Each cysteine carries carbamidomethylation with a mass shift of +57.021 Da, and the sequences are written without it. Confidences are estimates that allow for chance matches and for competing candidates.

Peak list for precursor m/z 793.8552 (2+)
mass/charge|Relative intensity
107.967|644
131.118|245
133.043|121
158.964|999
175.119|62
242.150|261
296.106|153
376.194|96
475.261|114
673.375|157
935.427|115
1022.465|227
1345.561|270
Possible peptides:
#1 LQCYSCTAQVSNR (near certain, 99%)
PTMs: only the fixed ones
Elemental formula: C63H103N21O23S2
Calculated mass: 1585.6977 Da
Matched intensity: 37%
Precursor neutral mass: 1585.696 Da
Specificity: one end was not made by the enzyme
Order not shown by the fragments: L1-Q2, C3-Y4, C6-Q9, S11-N12
Fragment ions:
175.119 y1
376.194 y3
475.261 y4
935.427 y8
1022.465 y9
1345.561 y11
242.150 b2
133.043 immonium C(cam)

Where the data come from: Sampled organism(s): Rattus norvegicus. Recorded for this sample: method: nanoLC-MS/MS, data-dependent acquisition, label-free. Peptides were generated by digestion with trypsin.